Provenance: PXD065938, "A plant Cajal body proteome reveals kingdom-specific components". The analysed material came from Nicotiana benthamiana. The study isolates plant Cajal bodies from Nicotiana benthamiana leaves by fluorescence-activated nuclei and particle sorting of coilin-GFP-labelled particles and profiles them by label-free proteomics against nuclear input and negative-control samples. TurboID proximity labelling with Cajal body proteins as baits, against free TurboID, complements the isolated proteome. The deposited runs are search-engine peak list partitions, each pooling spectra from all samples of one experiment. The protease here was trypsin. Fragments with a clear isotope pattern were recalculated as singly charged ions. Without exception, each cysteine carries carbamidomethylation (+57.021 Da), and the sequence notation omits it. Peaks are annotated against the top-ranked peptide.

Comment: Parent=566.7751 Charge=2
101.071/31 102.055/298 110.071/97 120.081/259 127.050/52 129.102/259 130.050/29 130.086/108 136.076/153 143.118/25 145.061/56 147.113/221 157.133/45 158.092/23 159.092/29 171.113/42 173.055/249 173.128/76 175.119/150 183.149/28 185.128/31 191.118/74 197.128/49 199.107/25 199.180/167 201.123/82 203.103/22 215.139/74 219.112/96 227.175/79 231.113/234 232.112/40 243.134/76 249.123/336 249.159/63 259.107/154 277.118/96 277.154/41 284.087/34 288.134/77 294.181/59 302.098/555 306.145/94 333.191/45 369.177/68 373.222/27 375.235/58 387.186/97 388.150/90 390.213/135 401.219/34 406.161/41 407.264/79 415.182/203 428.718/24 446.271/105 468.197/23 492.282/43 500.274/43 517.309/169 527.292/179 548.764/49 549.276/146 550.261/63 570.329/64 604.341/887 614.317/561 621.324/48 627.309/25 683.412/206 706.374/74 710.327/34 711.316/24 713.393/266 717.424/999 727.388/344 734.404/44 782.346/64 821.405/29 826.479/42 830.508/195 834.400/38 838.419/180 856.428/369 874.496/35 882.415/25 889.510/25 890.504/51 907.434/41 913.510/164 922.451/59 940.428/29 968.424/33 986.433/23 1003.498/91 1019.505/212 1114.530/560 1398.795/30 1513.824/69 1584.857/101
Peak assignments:
- 147.11: y1+
- 333.19: y2+
- 390.21: y3+
- 727.39: y6+
- 856.43: y7+
- 428.72: y7++
- 1003.50: y8+
- 277.12: b2+
- 406.16: b3+
- 986.43: b8+
- 129.10: y1-H2O+
- 130.09: y1-NH3+
- 838.42: y7-H2O+
- 259.11: b2-H2O+
- 388.15: b3-H2O+
- 782.35: b7-H2O+
- 968.42: b8-H2O+
- 102.06: a1+
- 249.12: a2+
- 468.20: SHGW internal
- 110.07: immonium H
- 120.08: immonium F
- 159.09: immonium W
Putative peptide: EFELSHGWK (very strong)
Modifications: none
Theoretical neutral mass: 1131.5349 Da
Precursor mass error: +0.7 ppm
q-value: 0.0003
Measured neutral mass: 1131.536 Da
Order not fixed by the main ion series: L4-H6